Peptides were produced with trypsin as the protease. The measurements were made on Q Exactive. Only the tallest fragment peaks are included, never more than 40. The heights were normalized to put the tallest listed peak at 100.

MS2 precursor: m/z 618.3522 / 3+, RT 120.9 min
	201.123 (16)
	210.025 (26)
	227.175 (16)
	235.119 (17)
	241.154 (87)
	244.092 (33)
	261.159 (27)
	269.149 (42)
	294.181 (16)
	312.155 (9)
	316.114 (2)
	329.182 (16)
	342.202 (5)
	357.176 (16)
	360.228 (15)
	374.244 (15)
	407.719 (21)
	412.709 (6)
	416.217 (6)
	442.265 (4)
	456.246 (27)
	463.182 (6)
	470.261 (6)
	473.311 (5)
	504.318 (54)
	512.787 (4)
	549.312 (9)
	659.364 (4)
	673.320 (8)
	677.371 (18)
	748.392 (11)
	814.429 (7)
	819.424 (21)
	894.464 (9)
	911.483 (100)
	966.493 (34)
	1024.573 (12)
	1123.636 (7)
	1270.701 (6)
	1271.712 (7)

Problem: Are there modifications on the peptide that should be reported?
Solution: Negative.

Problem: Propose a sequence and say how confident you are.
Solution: {"GADILIFVIPHQFINR": 0.99}

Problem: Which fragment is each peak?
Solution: y7 = 911.483, b3 = 244.092, y7++ = 456.246, y6++ = 407.719, y5 = 677.371, b4 = 357.176, a4 = 329.182, internal IFV = 360.228, internal LIF = 374.244, y8 = 1024.573, y7-NH3 = 894.464, y4 = 549.312, y6 = 814.429, y9 = 1123.636, y10 isotope = 1271.712, y10 = 1270.701, b5 = 470.261, internal DIL = 342.202, internal LIFV = 473.311, a5 = 442.265, y8++ = 512.787

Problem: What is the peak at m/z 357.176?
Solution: The ion b4 accounts for m/z 357.176: the first 4 residues (GADI), charge 1+.

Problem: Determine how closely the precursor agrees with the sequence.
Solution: The calculated m/z equals 618.3526; accordingly, the error equals -0.6 ppm.

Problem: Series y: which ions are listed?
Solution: y4, y5, y6, y7, y8, y9 and y10.

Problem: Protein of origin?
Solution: Glycerol-3-phosphate dehydrogenase [NAD(+)] (LOC100136539, Q98SJ9), residues 85 to 100 (other genes whose proteins hold it: 1).